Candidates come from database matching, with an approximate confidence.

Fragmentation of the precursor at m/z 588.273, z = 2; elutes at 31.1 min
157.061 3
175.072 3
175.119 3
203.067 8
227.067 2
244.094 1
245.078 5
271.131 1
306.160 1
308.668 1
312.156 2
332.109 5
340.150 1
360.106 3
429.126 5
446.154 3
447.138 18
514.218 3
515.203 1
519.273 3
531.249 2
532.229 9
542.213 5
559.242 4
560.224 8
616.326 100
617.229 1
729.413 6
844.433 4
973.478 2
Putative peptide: SDEN[+0.9840]IPGGVMR
Reliability: 99%
Modifications: deamidation on N4; Molecular formula: C47H78N14O19S; Calculated monoisotopic mass: 1174.5288 Da; Cleavages seen: 7 of 10; Species: Homo sapiens; Precursor neutral mass: 1174.531 Da; Order taken from the database: S1-D2, G7-V9
Interpreted peaks: y6 = 616.326 | b4 = 447.138 | a5 = 532.229 | b2 = 203.067 | b5 = 560.224 | y7 = 729.413 | b5-H2O = 542.213 | internal-DE = 245.078 | b4-H2O = 429.126 | b3 = 332.109 | y8 = 844.433 | y5 = 519.273 | y1 = 175.119 | a2 = 175.072 | internal-DEN[+0.9840] = 360.106 | y9 = 973.478 | internal-DE-H2O = 227.067 | y2 = 306.160 | y6++ = 308.668

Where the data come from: This sample is of Homo sapiens origin. For digestion, trypsin was used. Fragmented using HCD.